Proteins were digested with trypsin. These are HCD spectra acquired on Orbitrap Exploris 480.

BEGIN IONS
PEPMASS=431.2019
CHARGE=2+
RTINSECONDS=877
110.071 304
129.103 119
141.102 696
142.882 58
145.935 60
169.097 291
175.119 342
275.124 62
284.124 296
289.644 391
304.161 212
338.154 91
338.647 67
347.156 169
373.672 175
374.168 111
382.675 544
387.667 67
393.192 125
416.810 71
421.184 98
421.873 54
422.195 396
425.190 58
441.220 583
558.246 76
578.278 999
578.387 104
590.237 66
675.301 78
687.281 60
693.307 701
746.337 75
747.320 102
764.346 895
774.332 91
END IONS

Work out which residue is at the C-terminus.
R, that is, arginine.

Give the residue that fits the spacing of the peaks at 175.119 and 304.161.
Taking the difference yields 129.042, in agreement with glutamate (E), residue mass 129.043.

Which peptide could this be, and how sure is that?
PADHHER
Conf.: 0.99

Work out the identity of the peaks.
175.119  y(1)
304.161  y(2)
441.220  y(3)
578.278  y(4)
289.644  y(4)^2+
693.307  y(5)
347.156  y(5)^2+
764.346  y(6)
382.675  y(6)^2+
169.097  b(2)
284.124  b(3)
421.184  b(4)
558.246  b(5)
687.281  b(6)
675.301  y(5)-H2O
338.154  y(5)-H2O^2+
338.647  y(5)-NH3^2+
746.337  y(6)-H2O
747.320  y(6)-NH3
373.672  y(6)-H2O^2+
141.102  a(2)
422.195  p-H2O^2+
275.124  internal-HH
110.071  Imm-H

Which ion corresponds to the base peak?
The peak at m/z 578.278 is the ion y(4), which here means the last 4 residues (HHER), charge 1+.

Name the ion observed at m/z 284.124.
m/z 284.124 corresponds to b(3), i.e. the first 3 residues (PAD), charge 1+.

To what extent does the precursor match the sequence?
The m/z calculates to 431.2017, so the error is +0.4 ppm.

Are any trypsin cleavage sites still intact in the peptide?
None.